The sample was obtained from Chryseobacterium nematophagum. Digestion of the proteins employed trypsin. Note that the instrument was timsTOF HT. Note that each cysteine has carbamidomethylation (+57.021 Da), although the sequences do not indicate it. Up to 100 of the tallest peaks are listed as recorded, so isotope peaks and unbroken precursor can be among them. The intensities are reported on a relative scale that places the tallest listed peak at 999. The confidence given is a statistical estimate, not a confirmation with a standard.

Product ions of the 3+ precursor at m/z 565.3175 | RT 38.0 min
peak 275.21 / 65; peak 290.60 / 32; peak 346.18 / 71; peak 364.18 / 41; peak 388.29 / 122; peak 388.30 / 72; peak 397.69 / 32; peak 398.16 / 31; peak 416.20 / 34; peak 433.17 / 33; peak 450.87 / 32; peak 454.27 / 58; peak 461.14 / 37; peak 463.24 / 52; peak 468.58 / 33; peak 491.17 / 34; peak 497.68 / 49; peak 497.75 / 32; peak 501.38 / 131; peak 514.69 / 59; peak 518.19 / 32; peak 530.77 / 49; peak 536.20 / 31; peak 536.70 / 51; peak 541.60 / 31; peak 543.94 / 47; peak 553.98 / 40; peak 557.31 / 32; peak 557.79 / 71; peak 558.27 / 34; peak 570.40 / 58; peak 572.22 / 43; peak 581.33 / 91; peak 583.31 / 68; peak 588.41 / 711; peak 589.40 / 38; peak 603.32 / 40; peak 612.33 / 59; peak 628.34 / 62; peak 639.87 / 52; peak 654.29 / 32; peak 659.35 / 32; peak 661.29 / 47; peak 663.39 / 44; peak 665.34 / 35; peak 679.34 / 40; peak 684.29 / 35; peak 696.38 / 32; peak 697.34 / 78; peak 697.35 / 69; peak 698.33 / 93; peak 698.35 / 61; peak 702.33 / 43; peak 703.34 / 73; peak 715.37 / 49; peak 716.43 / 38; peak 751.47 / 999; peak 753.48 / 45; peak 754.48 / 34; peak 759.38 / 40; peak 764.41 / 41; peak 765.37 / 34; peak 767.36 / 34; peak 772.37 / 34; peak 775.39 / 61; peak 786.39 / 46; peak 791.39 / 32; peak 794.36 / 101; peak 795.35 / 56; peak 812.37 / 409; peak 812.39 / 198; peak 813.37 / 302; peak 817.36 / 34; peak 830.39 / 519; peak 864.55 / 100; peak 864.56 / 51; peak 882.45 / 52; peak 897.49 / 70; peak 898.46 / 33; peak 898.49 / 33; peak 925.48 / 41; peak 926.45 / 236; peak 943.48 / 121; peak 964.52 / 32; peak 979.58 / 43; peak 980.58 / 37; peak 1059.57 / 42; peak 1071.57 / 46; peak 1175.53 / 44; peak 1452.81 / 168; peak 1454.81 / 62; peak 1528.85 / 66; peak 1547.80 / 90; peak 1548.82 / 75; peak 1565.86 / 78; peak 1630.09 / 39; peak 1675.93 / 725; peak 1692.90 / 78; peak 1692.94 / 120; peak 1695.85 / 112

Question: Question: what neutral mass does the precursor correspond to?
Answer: Computed: 1692.931 Da. Method: (m/z − 1.00728) × 3.

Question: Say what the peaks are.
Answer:
m/z 275.21: y2
m/z 388.29: y3
m/z 501.38: y4
m/z 588.41: y5
m/z 751.47: y6
m/z 864.55: y7
m/z 979.58: y8
m/z 612.33: y10^2
m/z 1452.81: y12
m/z 1565.86: y13
m/z 715.37: b6
m/z 830.39: b7
m/z 943.48: b8
m/z 570.40: y5-H2O
m/z 603.32: y10-H2O^2
m/z 454.27: b4-NH3
m/z 583.31: b5-NH3
m/z 697.35: b6-H2O
m/z 698.33: b6-NH3
m/z 812.37: b7-H2O
m/z 925.48: b8-H2O
m/z 926.45: b8-NH3
m/z 463.24: b8-H2O^2
m/z 698.35: b6-H2O iso1
m/z 980.58: y8 iso1

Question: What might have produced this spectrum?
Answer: {"QLKTEDDIYSILKK": 0.99}

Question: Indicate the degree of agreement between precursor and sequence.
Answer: Error in ppm: +0.5 (calculated m/z 565.3172).